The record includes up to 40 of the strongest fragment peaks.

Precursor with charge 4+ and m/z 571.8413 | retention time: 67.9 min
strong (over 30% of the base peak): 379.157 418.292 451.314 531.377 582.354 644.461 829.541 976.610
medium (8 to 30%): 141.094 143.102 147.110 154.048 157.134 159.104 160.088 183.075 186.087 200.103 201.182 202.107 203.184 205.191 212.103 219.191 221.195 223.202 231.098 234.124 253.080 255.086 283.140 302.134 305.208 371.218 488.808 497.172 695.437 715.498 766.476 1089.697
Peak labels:
186.087,AN internal
200.103,AQ internal
231.098,TE internal
302.134,TEA internal
418.292,b_1
451.314,y_1
531.377,b_2
582.354,y_2
644.461,b_3
695.437,y_3
715.498,b_4
766.476,y_4
829.541,b_5
976.610,b_6
1089.697,b_7
Proposed sequence: [iTRAQ8plex]-ILLANFLAQTEALMK[iTRAQ8plex]
Assignment confidence: 99%
Next best: none close
Formula: C91[13C]14H178N24[15N]2O27S
Theoretical neutral mass: 2283.3486 Da
Bond coverage: 11 of 14
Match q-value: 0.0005

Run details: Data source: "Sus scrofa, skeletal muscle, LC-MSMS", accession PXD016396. The biological source of the sample is Sus scrofa domesticus. Experimental condition: run type: fraction series; strain: Duroc x Landrace x Large White crossbred; material: longissimus dorsi skeletal muscle; multiplexed diets: control (1.31% lysine), lysine deficiency (0.83% lysine), lysine rescue, pooled reference; fraction: 14. Protein digestion was performed with trypsin. The instrument was Orbitrap Fusion, and the fragmentation method was HCD.